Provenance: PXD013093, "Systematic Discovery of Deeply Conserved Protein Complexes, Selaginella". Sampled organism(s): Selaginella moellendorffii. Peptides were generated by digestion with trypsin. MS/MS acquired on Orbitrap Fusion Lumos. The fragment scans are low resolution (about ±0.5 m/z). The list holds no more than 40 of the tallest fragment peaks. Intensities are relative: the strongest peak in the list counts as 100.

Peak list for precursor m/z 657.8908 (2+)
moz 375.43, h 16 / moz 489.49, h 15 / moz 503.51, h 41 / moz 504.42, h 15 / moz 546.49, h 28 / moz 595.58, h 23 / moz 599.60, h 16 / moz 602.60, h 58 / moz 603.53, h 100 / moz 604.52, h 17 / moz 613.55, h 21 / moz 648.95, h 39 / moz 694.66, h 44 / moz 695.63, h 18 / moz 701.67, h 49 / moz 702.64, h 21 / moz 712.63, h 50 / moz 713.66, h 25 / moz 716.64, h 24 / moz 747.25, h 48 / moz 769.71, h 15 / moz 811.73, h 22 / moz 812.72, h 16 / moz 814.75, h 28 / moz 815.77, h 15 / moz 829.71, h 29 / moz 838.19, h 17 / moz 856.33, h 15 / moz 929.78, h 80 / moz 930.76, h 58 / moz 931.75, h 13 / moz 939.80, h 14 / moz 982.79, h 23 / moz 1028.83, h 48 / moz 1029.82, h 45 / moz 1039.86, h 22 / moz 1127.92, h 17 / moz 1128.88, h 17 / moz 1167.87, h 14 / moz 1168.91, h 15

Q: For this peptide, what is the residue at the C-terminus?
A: It is arginine (R).

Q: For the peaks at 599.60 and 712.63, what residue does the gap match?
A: The step is 113.03; leucine or isoleucine (L/I) has residue mass 113.08 and matches it.

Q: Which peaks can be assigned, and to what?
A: y5 at 489.49, y6 +G at 546.49, y7 +G at 603.53, y8 +L at 716.64, y9 +I at 829.71, y11 +SI at 1029.82, y12 +V at 1128.88, b6 at 599.60, b7 +L at 712.63, b8 +G at 769.71, b11 +GGV at 982.79, b12 +G at 1039.86, b7-H2O at 694.66, precursor-H2O(2+) at 648.95, y7 iso1 at 604.52, b7-H2O iso1 at 695.63, b7 iso1 at 713.66

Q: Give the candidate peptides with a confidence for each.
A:
  SVVSIILGGGVGTR, probability 99%